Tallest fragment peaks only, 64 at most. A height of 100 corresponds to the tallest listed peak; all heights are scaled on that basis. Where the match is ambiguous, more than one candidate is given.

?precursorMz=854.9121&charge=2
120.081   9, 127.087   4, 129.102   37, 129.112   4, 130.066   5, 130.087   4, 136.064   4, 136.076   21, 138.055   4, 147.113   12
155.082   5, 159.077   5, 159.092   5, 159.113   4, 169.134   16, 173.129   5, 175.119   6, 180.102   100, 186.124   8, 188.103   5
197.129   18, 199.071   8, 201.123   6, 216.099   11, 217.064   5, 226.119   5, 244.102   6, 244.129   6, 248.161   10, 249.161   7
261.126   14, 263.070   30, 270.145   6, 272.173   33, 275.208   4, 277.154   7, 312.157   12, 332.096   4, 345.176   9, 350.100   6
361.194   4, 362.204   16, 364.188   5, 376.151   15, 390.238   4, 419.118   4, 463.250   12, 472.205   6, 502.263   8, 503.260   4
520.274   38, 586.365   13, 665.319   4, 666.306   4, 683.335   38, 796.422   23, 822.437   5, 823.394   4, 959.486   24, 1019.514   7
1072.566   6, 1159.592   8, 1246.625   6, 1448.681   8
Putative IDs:
#1 IM(ox)DSSSLYLYGTNTK, probability 99%
Modified residues: oxidation on M2 | Calculated mass: 1707.8026 Da | Explained intensity: 49% | Backbone bonds with an ion: 13 of 14
Fragment assignments: {"y(1)-H2O": 129.102, "y(1)-NH3": 130.087, "immonium Y": 136.076, "y(1)": 147.113, "b(2)-CH4SO": 197.129, "y(2)": 248.161, "b(2)": 261.126, "b(3)-CH4SO": 312.157, "y(3)-NH3": 345.176, "internal M(ox)DS": 350.100, "y(3)": 362.204, "internal SLY": 364.188, "b(3)": 376.151, "internal LYL": 390.238, "y(4)": 463.250, "y(5)-H2O": 502.263, "y(5)": 520.274, "y(6)-H2O": 665.319, "y(6)-NH3": 666.306, "y(6)": 683.335, "y(7)": 796.422, "y(8)": 959.486, "y(9)": 1072.566, "y(10)": 1159.592, "y(11)": 1246.625, "y(13)": 1448.681}

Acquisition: Experimental condition: material: conidial surface peptides (trypsin shaving); medium: potato dextrose agar. Proteins were subjected to digestion with trypsin. Instrument = Q Exactive HF.